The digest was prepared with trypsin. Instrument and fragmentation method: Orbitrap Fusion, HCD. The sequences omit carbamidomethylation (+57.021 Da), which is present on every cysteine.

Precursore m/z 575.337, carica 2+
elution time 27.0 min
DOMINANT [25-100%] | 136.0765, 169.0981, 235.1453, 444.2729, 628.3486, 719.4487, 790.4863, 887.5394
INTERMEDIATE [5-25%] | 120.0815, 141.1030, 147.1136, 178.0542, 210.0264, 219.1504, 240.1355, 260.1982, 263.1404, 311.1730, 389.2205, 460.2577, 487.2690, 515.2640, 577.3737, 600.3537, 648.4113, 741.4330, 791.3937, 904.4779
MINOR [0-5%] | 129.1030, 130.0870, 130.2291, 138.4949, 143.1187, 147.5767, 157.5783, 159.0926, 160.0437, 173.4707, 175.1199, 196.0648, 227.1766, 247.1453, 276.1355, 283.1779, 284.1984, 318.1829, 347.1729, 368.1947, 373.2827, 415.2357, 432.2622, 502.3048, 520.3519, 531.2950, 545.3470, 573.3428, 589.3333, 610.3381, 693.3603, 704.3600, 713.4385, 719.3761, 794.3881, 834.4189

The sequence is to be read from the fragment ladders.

A precursor at m/z 575.337 with charge 2+ means a neutral mass of 1148.659 Da.

y series from the C-terminal end, starting value H2O + H+ (19.018):
y1 147.1136: +128.0958 = K
y2 260.1982: +113.0846 = L/I
y3 373.2827: +113.0845 = L/I
y4 520.3519: +147.0692 = F
y5 577.3737: +57.0218 = G
y6 648.4113: +71.0376 = A
y7 719.4487: +71.0374 = A
y8 790.4863: +71.0376 = A
y9 887.5394: +97.0531 = P
Beyond the last y ion, up to the whole peptide (MH+): 262.13 = a gap (could be V + Y, in either order)

The steps fix <gap 262.13>PAAAGFLLK, where a mass stands for residues that they leave open. L stands for leucine or isoleucine, which have the same mass.

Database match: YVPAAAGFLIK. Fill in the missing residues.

YV accounts for the 262.13 gap (calc. 262.132).
Calculated mass 1148.659 Da; observed 1148.659 Da.

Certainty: confident
Fragment matches: 147.1136 = y1 +K; 260.1982 = y2 +I; 373.2827 = y3 +L; 520.3519 = y4 +F; 577.3737 = y5 +G; 648.4113 = y6 +A; 719.4487 = y7 +A; 790.4863 = y8 +A; 887.5394 = y9 +P; 444.2729 = y9^2; 263.1404 = b2 +YV; 129.1030 = y1-18; 130.0870 = y1-17; 235.1453 = a2; 141.1030 = int(PA-28); 169.0981 = int(PA); 227.1766 = int(LI); 240.1355 = int(PAA); 276.1355 = int(AGF); 311.1730 = int(PAAA); 318.1829 = int(GFL); 347.1729 = int(AAGF); 368.1947 = int(PAAAG); 389.2205 = int(AGFL); 515.2640 = int(PAAAGF); 120.0815 = immonium F; 136.0765 = immonium Y